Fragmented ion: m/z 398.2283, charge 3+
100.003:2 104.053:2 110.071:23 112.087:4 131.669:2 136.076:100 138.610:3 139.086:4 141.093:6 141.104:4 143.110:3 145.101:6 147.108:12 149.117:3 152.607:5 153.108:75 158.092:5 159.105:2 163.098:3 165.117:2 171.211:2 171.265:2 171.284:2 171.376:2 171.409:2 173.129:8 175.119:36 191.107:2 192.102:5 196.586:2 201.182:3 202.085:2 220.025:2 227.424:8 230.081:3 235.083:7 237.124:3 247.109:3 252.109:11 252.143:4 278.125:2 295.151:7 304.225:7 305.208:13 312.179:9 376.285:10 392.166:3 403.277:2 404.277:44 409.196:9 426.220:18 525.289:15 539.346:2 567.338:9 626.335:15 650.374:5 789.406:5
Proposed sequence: [+304.2054]-VYTVNHR - very high
Calculated mass: 1191.6667 Da
Error: -3.0 ppm
Bond coverage: 6 of 6
Neutral mass: 1191.663 Da
Stretches of unproven order: none
Marked peaks:
110.07: Imm-H
112.09: Imm-R-17
136.08: Imm-Y
158.09: y1-17
175.12: y1
252.11: int NH
295.15: y2-17
312.18: y2
376.29: a1
404.28: b1
409.20: y3-17
426.22: y3
525.29: y4
539.35: a2
567.34: b2
626.34: y5
650.37: b3-18
789.41: y6

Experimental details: The sample under study is from Capra hircus. The digest was prepared with trypsin. MS instrument: Q Exactive HF.